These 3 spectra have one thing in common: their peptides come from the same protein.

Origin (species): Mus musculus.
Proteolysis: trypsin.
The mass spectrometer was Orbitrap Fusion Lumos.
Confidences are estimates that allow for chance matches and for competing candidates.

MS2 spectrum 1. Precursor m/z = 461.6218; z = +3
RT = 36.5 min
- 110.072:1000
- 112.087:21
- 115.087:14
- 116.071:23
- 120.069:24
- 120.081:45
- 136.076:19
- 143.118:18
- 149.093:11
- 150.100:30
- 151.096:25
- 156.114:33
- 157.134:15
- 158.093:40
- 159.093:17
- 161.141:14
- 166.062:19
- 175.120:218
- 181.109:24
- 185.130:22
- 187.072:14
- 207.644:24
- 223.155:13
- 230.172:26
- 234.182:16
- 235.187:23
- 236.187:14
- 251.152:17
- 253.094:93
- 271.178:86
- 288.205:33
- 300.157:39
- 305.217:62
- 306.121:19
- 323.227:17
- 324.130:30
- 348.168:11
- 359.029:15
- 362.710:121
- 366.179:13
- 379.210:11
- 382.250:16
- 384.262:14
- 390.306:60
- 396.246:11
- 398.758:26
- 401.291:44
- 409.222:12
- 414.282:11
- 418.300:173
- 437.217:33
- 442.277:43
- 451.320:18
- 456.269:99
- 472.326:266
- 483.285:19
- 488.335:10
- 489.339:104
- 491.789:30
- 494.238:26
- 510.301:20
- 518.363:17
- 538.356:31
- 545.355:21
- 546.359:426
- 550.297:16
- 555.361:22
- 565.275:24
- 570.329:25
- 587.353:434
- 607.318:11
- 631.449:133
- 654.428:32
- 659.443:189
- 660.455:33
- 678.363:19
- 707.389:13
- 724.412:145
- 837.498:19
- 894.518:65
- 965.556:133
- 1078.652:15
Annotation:
- y1, 175.120
- y2, 288.205
- y3, 401.291
- y4, 472.326
- y5, 587.353
- y6, 724.412
- y6²⁺, 362.710
- y7, 837.498
- y8, 894.518
- y9, 965.556
- y9²⁺, 483.285
- b1, 418.300
- b2, 489.339
- b3, 546.359
- b4, 659.443
- b5²⁺, 398.758
- b6²⁺, 456.269
- b7²⁺, 491.789
- y1-NH3, 158.093
- y2-NH3, 271.178
- y3-NH3, 384.262
- y5-NH3, 570.329
- y6-NH3, 707.389
- a1, 390.306
- a3, 518.363
- a4, 631.449
- int AI-CO, 157.134
- int AI, 185.130
- int DA, 187.072
- int LH-CO, 223.155
- int LH, 251.152
- int HD, 253.094
- int DAI, 300.157
- int HDA, 324.130
- int LHD, 366.179
- int AGLH, 379.210
- int LHDA, 437.217
- imm. H, 110.072
- imm. R-NH3, 112.087
- cleaved tag, 305.217
Leading candidate: [TMTpro]-LAGLHDAILR
Match confidence: high

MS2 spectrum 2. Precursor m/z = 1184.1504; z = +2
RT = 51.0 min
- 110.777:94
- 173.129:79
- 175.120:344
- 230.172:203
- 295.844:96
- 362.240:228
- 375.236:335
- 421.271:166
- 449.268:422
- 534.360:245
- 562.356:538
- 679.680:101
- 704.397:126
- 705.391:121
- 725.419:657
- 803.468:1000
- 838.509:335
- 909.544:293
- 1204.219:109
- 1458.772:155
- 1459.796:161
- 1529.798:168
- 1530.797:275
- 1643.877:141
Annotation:
- y1, 175.120
- y3, 375.236
- y6, 704.397
- y7, 803.468
- y13, 1458.772
- y14, 1529.798
- b1, 362.240
- b2, 449.268
- b3, 562.356
- b4, 725.419
- b5, 838.509
- b6, 909.544
- a2, 421.271
- a3, 534.360
- y14 iso1, 1530.797
Leading candidate: [TMTpro]-GSIYLAGQNLQDVSLESLR
Match confidence: high

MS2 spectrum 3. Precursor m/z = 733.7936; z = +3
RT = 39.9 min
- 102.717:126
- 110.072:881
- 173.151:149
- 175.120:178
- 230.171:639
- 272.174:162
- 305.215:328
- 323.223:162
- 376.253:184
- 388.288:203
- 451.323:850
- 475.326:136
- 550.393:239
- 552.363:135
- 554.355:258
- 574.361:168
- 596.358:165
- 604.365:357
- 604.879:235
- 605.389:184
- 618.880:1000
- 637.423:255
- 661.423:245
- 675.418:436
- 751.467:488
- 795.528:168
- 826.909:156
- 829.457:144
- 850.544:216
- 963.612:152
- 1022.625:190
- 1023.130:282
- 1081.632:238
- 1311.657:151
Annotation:
- y1, 451.323
- y2, 550.393
- y3, 637.423
- y4, 751.467
- y5, 850.544
- y6, 963.612
- b4²⁺, 554.355
- b5²⁺, 618.880
- b6²⁺, 675.418
- cleaved tag, 305.215
Leading candidate: [TMTpro]-K[TMTpro]LQEEIVNSVK[TMTpro]
Match confidence: high

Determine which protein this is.
Iron-sulfur clusters transporter ABCB7, mitochondrial (Abcb7, Q61102).

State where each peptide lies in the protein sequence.
GSIYLAGQNLQDVSLESLR (527-545), LAGLHDAILR (584-593), KLQEEIVNSVK (735-745).

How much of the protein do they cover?
Coverage = 40/752 residues = 5%.